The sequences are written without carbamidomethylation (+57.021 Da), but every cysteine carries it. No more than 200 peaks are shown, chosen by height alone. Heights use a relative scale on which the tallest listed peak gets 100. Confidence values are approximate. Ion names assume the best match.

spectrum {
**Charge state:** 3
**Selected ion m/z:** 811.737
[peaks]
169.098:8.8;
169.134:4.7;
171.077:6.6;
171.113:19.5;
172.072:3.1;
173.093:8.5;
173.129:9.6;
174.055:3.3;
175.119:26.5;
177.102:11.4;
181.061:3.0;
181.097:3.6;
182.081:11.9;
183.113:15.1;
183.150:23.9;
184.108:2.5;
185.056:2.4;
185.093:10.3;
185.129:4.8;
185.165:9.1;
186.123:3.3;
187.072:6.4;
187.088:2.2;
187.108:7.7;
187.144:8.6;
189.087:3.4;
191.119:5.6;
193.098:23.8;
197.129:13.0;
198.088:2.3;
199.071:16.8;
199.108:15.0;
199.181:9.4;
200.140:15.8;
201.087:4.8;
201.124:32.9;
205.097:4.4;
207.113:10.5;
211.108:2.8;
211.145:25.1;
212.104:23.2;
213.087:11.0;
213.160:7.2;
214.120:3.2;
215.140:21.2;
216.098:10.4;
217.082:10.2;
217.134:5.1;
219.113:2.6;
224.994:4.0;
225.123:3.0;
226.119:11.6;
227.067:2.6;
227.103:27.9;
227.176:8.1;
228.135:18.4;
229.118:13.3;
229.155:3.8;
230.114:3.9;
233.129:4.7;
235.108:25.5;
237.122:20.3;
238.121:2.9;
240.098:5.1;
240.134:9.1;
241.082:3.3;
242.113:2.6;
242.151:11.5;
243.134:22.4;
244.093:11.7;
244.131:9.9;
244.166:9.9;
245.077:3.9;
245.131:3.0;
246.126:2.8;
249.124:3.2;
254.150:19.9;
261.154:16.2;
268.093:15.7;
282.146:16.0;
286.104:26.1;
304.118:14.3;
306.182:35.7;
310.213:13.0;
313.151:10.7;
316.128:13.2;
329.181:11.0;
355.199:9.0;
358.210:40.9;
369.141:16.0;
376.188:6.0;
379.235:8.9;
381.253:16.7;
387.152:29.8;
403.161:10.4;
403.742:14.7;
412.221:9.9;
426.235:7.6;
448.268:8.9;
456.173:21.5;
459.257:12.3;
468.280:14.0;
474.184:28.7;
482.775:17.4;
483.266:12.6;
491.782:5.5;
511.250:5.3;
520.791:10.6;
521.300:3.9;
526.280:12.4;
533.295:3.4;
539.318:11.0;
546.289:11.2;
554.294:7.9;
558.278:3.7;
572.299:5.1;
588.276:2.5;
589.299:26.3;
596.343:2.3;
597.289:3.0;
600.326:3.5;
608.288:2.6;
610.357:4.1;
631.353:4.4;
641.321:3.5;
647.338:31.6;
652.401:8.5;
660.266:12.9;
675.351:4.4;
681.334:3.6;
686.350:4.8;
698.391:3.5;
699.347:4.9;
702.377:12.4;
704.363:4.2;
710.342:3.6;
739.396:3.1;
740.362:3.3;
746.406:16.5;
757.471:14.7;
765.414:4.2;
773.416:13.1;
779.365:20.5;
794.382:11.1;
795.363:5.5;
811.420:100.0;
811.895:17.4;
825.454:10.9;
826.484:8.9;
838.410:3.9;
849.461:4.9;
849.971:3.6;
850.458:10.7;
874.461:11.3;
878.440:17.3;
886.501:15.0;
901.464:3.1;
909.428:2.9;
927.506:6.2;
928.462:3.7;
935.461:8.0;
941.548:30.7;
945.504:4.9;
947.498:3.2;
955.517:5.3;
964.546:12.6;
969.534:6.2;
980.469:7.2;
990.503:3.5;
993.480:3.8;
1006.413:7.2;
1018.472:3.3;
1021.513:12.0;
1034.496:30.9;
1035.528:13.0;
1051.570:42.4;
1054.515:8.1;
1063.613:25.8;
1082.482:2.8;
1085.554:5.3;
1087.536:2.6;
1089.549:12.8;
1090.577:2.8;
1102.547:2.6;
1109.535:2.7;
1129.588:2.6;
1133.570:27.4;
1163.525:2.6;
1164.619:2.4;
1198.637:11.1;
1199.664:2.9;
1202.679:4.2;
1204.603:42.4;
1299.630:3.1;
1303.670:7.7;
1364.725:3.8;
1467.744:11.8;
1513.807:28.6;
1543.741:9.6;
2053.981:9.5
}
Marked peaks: {"261.15": "y(2)+ +NK", "358.21": "y(3)+ +P", "459.26": "y(4)+ +T", "546.29": "y(5)+ +S", "647.34": "y(6)+ +T", "746.41": "y(7)+ +V", "874.46": "y(8)+ +Q", "1034.50": "y(9)+ +C", "1133.57": "y(10)+ +V", "1204.60": "y(11)+ +A", "1303.67": "y(12)+ +V", "1513.81": "y(14)+ +PL", "217.08": "b(2)+ +(ac)-SS", "304.12": "b(3)+ +S", "244.13": "y(2)-NH3+", "558.28": "y(10)-H2O++", "199.07": "b(2)-H2O+", "286.10": "b(3)-H2O+", "387.15": "b(4)-H2O+", "474.18": "b(5)-H2O+", "660.27": "b(6)-H2O+", "189.09": "a(2)+", "310.21": "int PLV", "313.15": "int TPN", "329.18": "int QVT", "381.25": "int PLVA", "403.16": "int SWE"}
Possible peptides: {"(ac)-SSSTSWELPLVAVCQVTSTPNK": 0.99}
Mods: acetylation on the N-terminus
Chemical formula: C105H169N27O37S
Matched intensity: 23%
Bond coverage: 14 of 21
Measured neutral mass: 2432.189 Da

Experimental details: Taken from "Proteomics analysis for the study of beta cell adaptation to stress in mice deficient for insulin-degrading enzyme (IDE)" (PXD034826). Taxon: Mus musculus. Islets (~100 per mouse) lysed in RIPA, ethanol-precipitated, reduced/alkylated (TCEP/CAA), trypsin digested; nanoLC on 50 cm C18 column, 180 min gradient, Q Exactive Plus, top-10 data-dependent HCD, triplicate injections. Sample details: strain: NOD; material: pancreatic islets. Peptides were generated by digestion with trypsin. Fragments with a clear isotope pattern were recalculated as singly charged ions.